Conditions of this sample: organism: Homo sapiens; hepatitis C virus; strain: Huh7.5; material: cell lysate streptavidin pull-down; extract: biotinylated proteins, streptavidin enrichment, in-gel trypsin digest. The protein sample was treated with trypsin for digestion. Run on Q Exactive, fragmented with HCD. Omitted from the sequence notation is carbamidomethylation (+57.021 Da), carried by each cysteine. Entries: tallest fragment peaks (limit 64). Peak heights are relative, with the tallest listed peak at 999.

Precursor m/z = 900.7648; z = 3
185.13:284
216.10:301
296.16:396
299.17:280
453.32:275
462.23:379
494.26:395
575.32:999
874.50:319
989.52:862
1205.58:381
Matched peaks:
- 185.13: y1
- 296.16: b2
- 299.17: y2
- 462.23: y3
- 494.26: b4
- 575.32: y4
- 874.50: y7
- 989.52: y8
- 1205.58: y10
Suggested sequence: ER[Label:13C(6)15N(4)]PTPSLNNNCTTSEDSLVLYNR[Label:13C(6)15N(4)] (90%)
Theoretical neutral mass: 2699.2724 Da
Share of listed intensity explained: 88%
Bond coverage: 9 of 22
From protein: Bifunctional glutamate/proline--tRNA ligase (EPRS1, P07814)
Position in protein: 734-756
Measured neutral mass: 2699.273 Da
Order not shown by the fragments: E1-R2, P3-T4, P5-T13, S14-E15, S17-V19